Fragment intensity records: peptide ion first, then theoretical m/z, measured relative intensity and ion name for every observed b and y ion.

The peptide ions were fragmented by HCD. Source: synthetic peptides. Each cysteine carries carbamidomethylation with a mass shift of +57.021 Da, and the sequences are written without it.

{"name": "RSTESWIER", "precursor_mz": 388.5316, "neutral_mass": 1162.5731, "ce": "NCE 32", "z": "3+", "msms": [[175.119,64,"y1"],[209.126,3,"y3++"],[244.140,5,"b2"],[302.166,2,"y4++"],[304.162,57,"y2"],[345.188,25,"b3"],[417.246,100,"y3"],[474.231,48,"b4"],[561.263,41,"b5"],[603.325,24,"y4"],[690.357,15,"y5"],[747.342,8,"b6"]]}

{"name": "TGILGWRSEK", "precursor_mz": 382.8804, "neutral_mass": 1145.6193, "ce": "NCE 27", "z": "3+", "msms": [[147.113,10,"y1"],[159.076,16,"b2"],[272.160,6,"b3"],[276.155,1,"y2"],[353.188,4,"y5++"],[363.187,2,"y3"],[381.698,35,"y6++"],[438.240,100,"y7++"],[494.782,18,"y8++"],[500.764,1,"b9++"],[519.289,5,"y4"],[523.293,48,"y9++"],[705.368,11,"y5"],[762.389,72,"y6"],[871.478,1,"b8"],[875.473,34,"y7"]]}

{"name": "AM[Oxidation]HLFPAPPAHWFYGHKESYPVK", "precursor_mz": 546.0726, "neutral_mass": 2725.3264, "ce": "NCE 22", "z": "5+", "msms": [[147.113,2,"y1"],[308.649,11,"b5++"],[356.139,2,"b3"],[357.176,13,"b6++"],[392.694,17,"b7++"],[425.737,1,"y7++"],[441.221,2,"b8++"],[469.223,7,"b4"],[615.974,13,"y15+++"],[616.291,28,"b5"],[648.325,100,"y16+++"],[672.004,6,"y17+++"],[677.843,1,"y11++"],[704.355,39,"y18+++"],[770.883,1,"y12++"],[784.381,5,"b7"],[923.457,2,"y15++"],[971.984,2,"y16++"]]}

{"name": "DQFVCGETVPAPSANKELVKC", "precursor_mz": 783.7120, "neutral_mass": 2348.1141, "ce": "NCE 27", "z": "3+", "msms": [[179.048,20,"y1"],[244.093,100,"b2"],[307.143,21,"y2"],[391.161,74,"b3"],[406.212,3,"y3"],[490.230,19,"b4"],[573.303,24,"y10++"],[608.821,4,"y11++"],[648.339,3,"y5"],[650.260,3,"b5"],[657.348,55,"y12++"],[706.882,13,"y13++"],[757.406,10,"y14++"],[821.927,5,"y15++"],[850.438,37,"y16++"],[930.453,77,"y17++"],[979.987,31,"y18++"],[1053.522,26,"y19++"],[1145.598,21,"y10"],[1216.635,4,"y11"],[1313.688,65,"y12"]]}

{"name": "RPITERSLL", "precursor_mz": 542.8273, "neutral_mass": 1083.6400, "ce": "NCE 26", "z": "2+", "msms": [[132.102,10,"y1"],[254.161,7,"b2"],[377.222,30,"b6++"],[420.738,20,"b7++"],[464.777,12,"y8++"],[477.280,43,"b8++"],[488.319,19,"y4"],[597.336,21,"b5"],[718.409,6,"y6"],[831.493,8,"y7"],[928.546,100,"y8"]]}